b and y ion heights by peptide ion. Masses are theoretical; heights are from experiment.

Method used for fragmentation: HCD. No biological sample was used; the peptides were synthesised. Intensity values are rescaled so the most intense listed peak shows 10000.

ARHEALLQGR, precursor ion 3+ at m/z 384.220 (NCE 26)
> 175.119/600 (y1)
> 180.603/200 (y3(2+))
> 183.106/500 (b3(2+))
> 228.146/600 (b2)
> 232.140/2100 (y2)
> 237.145/1000 (y4(2+))
> 247.627/3899 (b4(2+))
> 283.146/9399 (b5(2+))
> 293.687/200 (y5(2+))
> 339.688/2800 (b6(2+))
> 360.199/8701 (y3)
> 365.204/2200 (b3)
> 396.230/700 (b7(2+))
> 460.259/200 (b8(2+))
> 473.283/10000 (y4)
> 494.247/1801 (b4)
> 565.284/6602 (b5)
> 586.367/3799 (y5)
> 657.404/1300 (y6)
> 678.368/3899 (b6)
> 786.447/200 (y7)
> 791.452/400 (b7)

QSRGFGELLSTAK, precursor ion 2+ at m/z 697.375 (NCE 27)
> 147.113/9302 (y1)
> 218.150/7002 (y2)
> 319.198/6201 (y3)
> 406.230/9702 (y4)
> 438.222/4700 (b8(2+))
> 494.764/3999 (b9(2+))
> 519.314/3000 (y5)
> 538.280/2800 (b10(2+))
> 576.289/4399 (b5)
> 632.398/3601 (y6)
> 762.353/6099 (b7)
> 875.437/7002 (b8)
> 988.521/9502 (b9)
> 1022.552/3899 (y10)
> 1075.553/5898 (b10)
> 1176.601/5098 (b11)
> 1247.638/10000 (b12)

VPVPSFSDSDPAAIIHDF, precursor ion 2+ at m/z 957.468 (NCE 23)
> 197.128/2100 (b2)
> 296.197/2900 (b3)
> 393.250/200 (b4)
> 418.172/3899 (y3)
> 480.282/200 (b5)
> 531.256/2000 (y4)
> 627.350/400 (b6)
> 644.340/700 (y5)
> 714.382/200 (b7)
> 715.377/300 (y6)
> 809.873/10000 (y15(2+))
> 817.415/2900 (b16(2+))
> 829.409/600 (b8)
> 859.407/1400 (y16(2+))
> 874.928/3301 (b17(2+))
> 883.467/3000 (y8)
> 907.933/1300 (y17(2+))
> 998.494/100 (y9)
> 1031.468/2100 (b10)
> 1085.526/500 (y10)
> 1200.553/200 (y11)
> 1270.595/300 (b13)
> 1287.585/300 (y12)
> 1383.679/700 (b14)
> 1496.763/900 (b15)
> 1521.686/100 (y14)
> 1618.738/1400 (y15)
> 1717.807/100 (y16)

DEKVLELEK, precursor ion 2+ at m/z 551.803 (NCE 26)
> 147.113/2300 (y1)
> 245.077/1500 (b2)
> 276.155/1100 (y2)
> 373.172/1000 (b3)
> 389.239/2100 (y3)
> 429.768/7700 (y7(2+))
> 472.240/3000 (b4)
> 494.290/10000 (y8(2+))
> 518.282/1899 (y4)
> 585.324/800 (b5)
> 631.366/6602 (y5)
> 714.367/1200 (b6)
> 730.435/8198 (y6)
> 827.451/900 (b7)
> 858.529/3201 (y7)
> 956.494/1300 (b8)

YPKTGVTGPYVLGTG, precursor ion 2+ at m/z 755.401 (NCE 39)
> 177.087/8594 (y2)
> 234.108/2253 (y3)
> 261.123/6763 (b2)
> 347.193/704 (y4)
> 389.218/4648 (b3)
> 402.716/1549 (b8(2+))
> 451.243/3240 (b9(2+))
> 490.266/2534 (b4)
> 532.774/845 (b10(2+))
> 547.287/2394 (b5)
> 646.356/4226 (b6)
> 747.404/3381 (b7)
> 804.425/10000 (b8)
> 901.478/3098 (b9)
> 1064.541/6338 (b10)
> 1163.609/2817 (b11)
> 1333.715/423 (b13)

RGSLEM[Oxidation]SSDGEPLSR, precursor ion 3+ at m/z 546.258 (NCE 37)
> 175.119/900 (y1)
> 214.130/200 (b2)
> 236.648/2100 (y4(2+))
> 262.151/900 (y2)
> 272.148/300 (b5(2+))
> 301.162/500 (b3)
> 345.666/700 (b6(2+))
> 375.235/1100 (y3)
> 414.246/3601 (b4)
> 472.288/10000 (y4)
> 543.289/6899 (b5)
> 601.330/600 (y5)
> 658.352/4299 (y6)
> 690.324/1801 (b6)
> 773.379/3000 (y7)
> 777.356/500 (b7)
> 860.411/1100 (y8)
> 864.388/200 (b8)
> 947.443/1000 (y9)
> 979.415/300 (b9)
> 1036.436/400 (b10)
> 1165.479/100 (b11)

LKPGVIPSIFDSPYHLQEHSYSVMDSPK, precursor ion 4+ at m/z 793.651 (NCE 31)
> 147.113/909 (y1)
> 242.186/4773 (b2)
> 244.166/3181 (y2)
> 331.198/4319 (y3)
> 339.239/8862 (b3)
> 446.225/1136 (y4)
> 495.329/454 (b5)
> 575.763/454 (y10(2+))
> 577.265/1591 (y5)
> 608.413/227 (b6)
> 639.965/1136 (y16(3+))
> 640.285/1136 (y11(2+))
> 668.976/1364 (y17(3+))
> 676.333/454 (y6)
> 707.318/227 (y18(3+))
> 756.341/909 (y19(3+))
> 760.856/1136 (y13(2+))
> 763.365/1591 (y7)
> 792.498/909 (b8)
> 794.035/454 (y20(3+))
> 829.386/1818 (y14(2+))
> 855.397/5000 (y22(3+))
> 893.092/909 (y23(3+))
> 905.582/454 (b9)
> 910.917/909 (y15(2+))
> 926.429/1591 (y8)
> 959.444/3408 (y16(2+))
> 977.472/1136 (y26(3+))
> 1002.960/3635 (y17(2+))
> 1013.461/2273 (y9)
> 1060.473/2727 (y18(2+))
> 1134.007/3865 (y19(2+))
> 1150.520/1136 (y10)
> 1190.549/909 (y20(2+))
> 1234.065/1364 (y21(2+))
> 1279.562/909 (y11)
> 1282.592/10000 (y22(2+))
> 1339.134/682 (y23(2+))
> 1407.621/909 (y12)
> 1520.705/682 (y13)

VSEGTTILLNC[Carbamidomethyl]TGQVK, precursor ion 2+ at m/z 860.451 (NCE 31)
> 147.113/700 (y1)
> 187.108/700 (b2)
> 246.181/800 (y2)
> 373.172/300 (b4)
> 374.240/300 (y3)
> 431.261/1400 (y4)
> 474.219/200 (b5)
> 532.309/1200 (y5)
> 575.267/200 (b6)
> 688.351/400 (b7)
> 692.340/1801 (y6)
> 801.435/300 (b8)
> 806.383/5801 (y7)
> 919.467/7300 (y8)
> 1032.551/10000 (y9)
> 1145.635/3101 (y10)
> 1246.682/2800 (y11)
> 1347.730/500 (y12)
> 1404.752/900 (y13)

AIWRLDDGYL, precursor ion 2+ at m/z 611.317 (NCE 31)
> 132.102/5801 (y1)
> 185.128/1200 (b2)
> 295.165/1100 (y2)
> 527.309/600 (b4)
> 755.420/1300 (b6)
> 851.426/400 (y7)
> 870.447/2500 (b7)
> 927.468/10000 (b8)
> 1037.505/3799 (y8)
> 1090.532/5801 (b9)

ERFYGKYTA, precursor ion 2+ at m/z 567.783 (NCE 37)
> 191.103/5400 (y2)
> 286.151/1400 (b2)
> 354.166/300 (y3)
> 391.203/300 (b6(2+))
> 433.219/900 (b3)
> 472.735/3401 (b7(2+))
> 482.261/200 (y4)
> 503.261/200 (y8(2+))
> 523.259/1400 (b8(2+))
> 539.282/200 (y5)
> 596.283/1700 (b4)
> 653.304/4900 (b5)
> 781.399/10000 (b6)
> 944.462/1000 (b7)

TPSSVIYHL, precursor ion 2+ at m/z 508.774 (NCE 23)
> 132.102/1277 (y1)
> 199.108/2979 (b2)
> 269.161/1064 (y2)
> 286.140/425 (b3)
> 373.172/425 (b4)
> 409.724/425 (y7(2+))
> 432.224/1064 (y3)
> 443.227/3191 (b8(2+))
> 458.250/10000 (y8(2+))
> 472.240/425 (b5)
> 545.308/1915 (y4)
> 585.324/425 (b6)
> 644.377/1277 (y5)
> 731.409/1702 (y6)
> 748.388/638 (b7)
> 818.441/5532 (y7)
> 915.493/638 (y8)